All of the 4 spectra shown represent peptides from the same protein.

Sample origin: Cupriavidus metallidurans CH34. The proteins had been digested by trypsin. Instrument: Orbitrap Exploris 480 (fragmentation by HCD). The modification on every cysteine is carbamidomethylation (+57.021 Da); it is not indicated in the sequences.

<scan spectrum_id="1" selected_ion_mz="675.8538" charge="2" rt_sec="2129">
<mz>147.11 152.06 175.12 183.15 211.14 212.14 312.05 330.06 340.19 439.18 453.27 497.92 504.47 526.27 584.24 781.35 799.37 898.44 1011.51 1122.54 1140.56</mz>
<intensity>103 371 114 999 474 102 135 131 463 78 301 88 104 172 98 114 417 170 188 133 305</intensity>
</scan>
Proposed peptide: PIELVSADHQNK, 99%
Labelled peaks: 147.11 (y1) | 183.15 (a2) | 211.14 (b2) | 340.19 (b3) | 453.27 (b4) | 526.27 (y4) | 781.35 (y7-18) | 799.37 (y7) | 898.44 (y8) | 1011.51 (y9) | 1122.54 (y10-18) | 1140.56 (y10)

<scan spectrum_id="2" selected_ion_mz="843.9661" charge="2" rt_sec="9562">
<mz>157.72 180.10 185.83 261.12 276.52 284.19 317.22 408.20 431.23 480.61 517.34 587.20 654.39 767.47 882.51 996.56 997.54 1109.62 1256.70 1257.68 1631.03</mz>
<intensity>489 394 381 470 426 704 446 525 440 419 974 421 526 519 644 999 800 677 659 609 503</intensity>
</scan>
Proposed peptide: GLLM[Oxidation]FINDIHSLGLK, 99%
Labelled peaks: 284.19 (b3) | 317.22 (y3) | 431.23 (b4) | 517.34 (y5) | 654.39 (y6) | 767.47 (y7) | 882.51 (y8) | 996.56 (y9) | 1109.62 (y10) | 1256.70 (y11)

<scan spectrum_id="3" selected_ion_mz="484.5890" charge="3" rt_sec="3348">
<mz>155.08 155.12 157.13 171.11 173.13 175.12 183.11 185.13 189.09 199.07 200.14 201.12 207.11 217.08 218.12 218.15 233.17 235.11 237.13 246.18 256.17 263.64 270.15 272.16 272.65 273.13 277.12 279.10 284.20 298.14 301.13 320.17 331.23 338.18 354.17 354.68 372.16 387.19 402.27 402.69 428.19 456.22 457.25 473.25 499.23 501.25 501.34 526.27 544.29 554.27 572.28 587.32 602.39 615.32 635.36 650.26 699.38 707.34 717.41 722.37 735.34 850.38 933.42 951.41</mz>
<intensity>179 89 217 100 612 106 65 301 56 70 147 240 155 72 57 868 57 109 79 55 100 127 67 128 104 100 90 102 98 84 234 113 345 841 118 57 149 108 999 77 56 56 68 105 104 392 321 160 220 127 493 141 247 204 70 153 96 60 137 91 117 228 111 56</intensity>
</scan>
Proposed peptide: TVHYAYDTVALAK, 99%
Labelled peaks: 157.13 (internal AL-28) | 171.11 (internal VA) | 173.13 (a2) | 183.11 (b2-18) | 185.13 (internal AL) | 189.09 (internal DT-28) | 199.07 (internal DT-18) | 200.14 (y2-18) | 201.12 (b2) | 207.11 (internal YA-28) | 217.08 (internal DT) | 218.15 (y2) | 235.11 (internal YA) | 237.13 (internal VH) | 256.17 (internal ALA) | 272.16 (internal TVA) | 273.13 (internal HY-28) | 279.10 (internal YD) | 284.20 (internal VAL) | 301.13 (internal HY) | 320.17 (b3-18) | 331.23 (y3) | 338.18 (b3) | 372.16 (internal HYA) | 387.19 (internal DTVA) | 402.27 (y4) | 473.25 (a4) | 501.25 (b4) | 501.34 (y5) | 544.29 (a5) | 554.27 (b5-18) | 572.28 (b5) | 602.39 (y6) | 717.41 (y7) | 735.34 (b6) | 850.38 (b7) | 933.42 (b8-18) | 951.41 (b8)

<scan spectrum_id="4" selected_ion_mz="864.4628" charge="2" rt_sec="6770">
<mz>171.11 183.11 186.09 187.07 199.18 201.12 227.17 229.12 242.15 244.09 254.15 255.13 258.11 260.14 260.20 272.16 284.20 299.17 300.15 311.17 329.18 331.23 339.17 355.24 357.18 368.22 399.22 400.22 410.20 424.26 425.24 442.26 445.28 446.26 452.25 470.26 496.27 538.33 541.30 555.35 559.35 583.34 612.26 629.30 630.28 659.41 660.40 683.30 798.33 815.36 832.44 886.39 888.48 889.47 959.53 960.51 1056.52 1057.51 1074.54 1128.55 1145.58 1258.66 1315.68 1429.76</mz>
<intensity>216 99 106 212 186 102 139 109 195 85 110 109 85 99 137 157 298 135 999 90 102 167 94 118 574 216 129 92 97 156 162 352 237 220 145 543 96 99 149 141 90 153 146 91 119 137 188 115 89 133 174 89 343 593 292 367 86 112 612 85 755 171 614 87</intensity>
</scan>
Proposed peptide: ADILGLANAGGDTIN[Deamidated]AIK, 95%
Labelled peaks: 171.11 (internal LG) | 186.09 (internal AN) | 187.07 (b2) | 199.18 (internal IL-28) | 201.12 (internal DI-28) | 227.17 (internal IL) | 229.12 (internal DI) | 242.15 (internal GLA) | 260.20 (y2) | 272.16 (a3) | 284.20 (internal ILG) | 299.17 (internal LAN) | 300.15 (b3) | 331.23 (y3) | 355.24 (internal LGLA) | 399.22 (internal DILG) | 442.26 (a5) | 446.26 (y4) | 452.25 (b5-18) | 470.26 (b5) | 555.35 (a6) | 559.35 (y5) | 583.34 (b6) | 660.40 (y6) | 832.44 (y8) | 889.47 (y9) | 960.51 (y10) | 1057.51 (y11-17) | 1074.54 (y11) | 1128.55 (y12-17) | 1145.58 (y12) | 1258.66 (y13) | 1315.68 (y14)

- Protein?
  ABC-type transporter, periplasmic component (Rmet_3518, Q1LHI6).

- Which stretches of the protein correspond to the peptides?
  PIELVSADHQNK (70-81), TVHYAYDTVALAK (143-155), ADILGLANAGGDTINAIK (222-239), GLLMFINDIHSLGLK (254-268).

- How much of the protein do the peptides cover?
  Coverage: 58 of 402 residues, 14%.